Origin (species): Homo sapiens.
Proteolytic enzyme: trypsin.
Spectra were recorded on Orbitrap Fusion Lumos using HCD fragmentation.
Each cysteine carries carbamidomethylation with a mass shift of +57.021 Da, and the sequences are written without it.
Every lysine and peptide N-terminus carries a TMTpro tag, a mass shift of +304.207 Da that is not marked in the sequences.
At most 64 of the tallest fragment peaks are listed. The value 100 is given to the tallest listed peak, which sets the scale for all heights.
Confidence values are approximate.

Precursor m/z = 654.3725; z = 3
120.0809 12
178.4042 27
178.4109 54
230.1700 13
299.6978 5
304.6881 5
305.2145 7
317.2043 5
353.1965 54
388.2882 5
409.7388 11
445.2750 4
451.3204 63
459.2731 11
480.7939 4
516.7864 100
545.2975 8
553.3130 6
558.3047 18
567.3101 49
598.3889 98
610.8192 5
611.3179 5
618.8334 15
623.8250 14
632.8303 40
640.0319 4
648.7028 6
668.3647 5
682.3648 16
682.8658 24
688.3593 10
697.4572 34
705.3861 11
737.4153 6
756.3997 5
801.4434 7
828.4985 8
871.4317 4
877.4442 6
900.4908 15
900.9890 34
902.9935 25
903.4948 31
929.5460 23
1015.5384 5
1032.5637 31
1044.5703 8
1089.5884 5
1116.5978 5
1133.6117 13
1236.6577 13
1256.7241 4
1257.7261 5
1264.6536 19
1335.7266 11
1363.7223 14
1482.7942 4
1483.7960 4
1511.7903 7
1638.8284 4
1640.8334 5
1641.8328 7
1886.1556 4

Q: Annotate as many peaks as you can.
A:
ion	m/z
y1	451.3204
y2	598.3889
y2 2+	299.6978
y3	697.4572
y4	828.4985
y5	929.5460
y6	1044.5703
y8	1256.7241
b3	705.3861
b3 2+	353.1965
b4 2+	409.7388
b5 2+	459.2731
b6	1032.5637
b6 2+	516.7864
b7	1133.6117
b7 2+	567.3101
b8	1264.6536
b8 2+	632.8303
b9	1363.7223
b9 2+	682.3648
y10-H2O	1482.7942
b3-NH3	688.3593
b4-NH3	801.4434
b6-NH3	1015.5384
b7-H2O 2+	558.3047
b8-H2O 2+	623.8250
a8	1236.6577
a9	1335.7266
precursor-NH3 3+	648.7028
immonium F	120.0809
tag ion	305.2145
b9 2+ 13C	682.8658
y8 13C	1257.7261
y10-H2O 13C	1483.7960

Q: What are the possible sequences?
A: REDIVDTMVFK, almost certain

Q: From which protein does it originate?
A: Ataxin-2-like protein (ATXN2L, Q8WWM7), residues 176 to 186.

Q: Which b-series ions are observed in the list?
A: b3, b4, b5, b6, b7, b8 and b9.

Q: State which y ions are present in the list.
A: y1, y2, y3, y4, y5, y6 and y8.

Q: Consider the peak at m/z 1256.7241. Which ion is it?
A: mz=1256.7241; ion=y8; description=the last 8 residues (IVDTMVFK), charge 1+